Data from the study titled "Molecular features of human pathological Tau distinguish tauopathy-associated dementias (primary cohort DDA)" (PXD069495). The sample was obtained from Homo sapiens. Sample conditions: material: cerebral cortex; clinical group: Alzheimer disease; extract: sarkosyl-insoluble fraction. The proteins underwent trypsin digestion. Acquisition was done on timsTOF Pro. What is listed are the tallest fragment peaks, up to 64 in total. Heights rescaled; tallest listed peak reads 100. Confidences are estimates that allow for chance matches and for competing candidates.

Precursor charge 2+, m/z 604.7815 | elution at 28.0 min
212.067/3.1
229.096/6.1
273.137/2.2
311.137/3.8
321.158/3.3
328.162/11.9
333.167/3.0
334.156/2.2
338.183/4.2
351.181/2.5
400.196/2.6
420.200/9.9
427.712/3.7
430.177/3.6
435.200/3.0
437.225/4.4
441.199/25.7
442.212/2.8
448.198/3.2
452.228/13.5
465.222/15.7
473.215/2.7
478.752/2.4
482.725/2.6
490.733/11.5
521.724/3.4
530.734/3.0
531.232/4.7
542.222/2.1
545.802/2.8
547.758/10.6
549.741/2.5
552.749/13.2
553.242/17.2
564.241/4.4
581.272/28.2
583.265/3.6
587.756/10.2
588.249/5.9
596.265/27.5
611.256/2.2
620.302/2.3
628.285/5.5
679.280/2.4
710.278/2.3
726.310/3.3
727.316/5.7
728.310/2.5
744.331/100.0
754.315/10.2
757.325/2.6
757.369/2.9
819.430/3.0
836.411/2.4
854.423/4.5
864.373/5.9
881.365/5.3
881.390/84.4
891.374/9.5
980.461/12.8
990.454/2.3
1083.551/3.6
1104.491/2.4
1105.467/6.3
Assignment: NNVHYENYR
Posterior probability: 0.99
Alternative assignments: none in contention
PTMs: none; Formula: C52H73N17O17; Theoretical neutral mass: 1207.5370 Da; Precursor mass error: +9.4 ppm; Matched intensity: 70%; Bonds covered: 7 of 8; Organism: Homo sapiens; Peptide ends: one end was not made by the enzyme
What each peak is: 744.331: y_5, 881.390: y_6, 581.272: y_4, 596.265: parent-NH3^2+, 441.199: y_6^2+, 465.222: b_4, 452.228: y_3, 980.461: y_7, 328.162: b_3, 490.733: y_7^2+, 547.758: y_8^2+, 229.096: b_2, 864.373: y_6-NH3, 628.285: b_5, 437.225: a_4, 564.241: y_4-NH3, 338.183: y_2, 311.137: b_3-NH3, 321.158: y_2-NH3, 448.198: b_4-NH3, 212.067: b_2-NH3, 435.200: y_3-NH3, 757.325: b_6, 400.196: int(VHY), 351.181: int(NVH), 611.256: b_5-NH3